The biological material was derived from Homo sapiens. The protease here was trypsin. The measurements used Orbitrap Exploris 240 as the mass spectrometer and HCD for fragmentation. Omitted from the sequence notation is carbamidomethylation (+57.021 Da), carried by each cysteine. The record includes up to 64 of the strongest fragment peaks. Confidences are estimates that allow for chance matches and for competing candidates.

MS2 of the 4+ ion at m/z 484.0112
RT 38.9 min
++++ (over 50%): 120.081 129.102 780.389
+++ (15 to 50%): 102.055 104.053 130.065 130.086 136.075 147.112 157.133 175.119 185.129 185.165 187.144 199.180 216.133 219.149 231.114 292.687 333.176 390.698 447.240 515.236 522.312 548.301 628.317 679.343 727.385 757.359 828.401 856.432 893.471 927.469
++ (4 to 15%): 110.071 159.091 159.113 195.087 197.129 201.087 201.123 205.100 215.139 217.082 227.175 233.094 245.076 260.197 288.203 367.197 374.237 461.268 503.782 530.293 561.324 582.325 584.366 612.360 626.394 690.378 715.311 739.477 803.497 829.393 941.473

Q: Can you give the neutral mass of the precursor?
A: The calculation (m/z − 1.00728) × 4 returns 1932.016 Da.

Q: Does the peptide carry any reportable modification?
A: No, none.

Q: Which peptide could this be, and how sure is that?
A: VIRGWDEALLTMSKGEK
Est. probability: 99%

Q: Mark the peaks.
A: y1 147.112; y3 333.176; y4 461.268; y5 548.301; y6 679.343; y7 780.389; y7^2+ 390.698; y8 893.471; y8^2+ 447.240; y9^2+ 503.782; b5 612.360; b6 727.385; b7 856.432; b8 927.469; y1-H2O 129.102; y1-NH3 130.086; y5-H2O 530.293; a2 185.165; a5 584.366; internal RGWD 515.236; immonium E 102.055; immonium M 104.053; immonium W 159.091

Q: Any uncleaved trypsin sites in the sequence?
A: 2, after R3 and K14.

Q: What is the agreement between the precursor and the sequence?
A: Theoretical m/z = 484.0107, thus error = +0.9 ppm.

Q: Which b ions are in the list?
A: b5, b6, b7 and b8.

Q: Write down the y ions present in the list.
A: y1, y3, y4, y5, y6, y7, y8 and y9.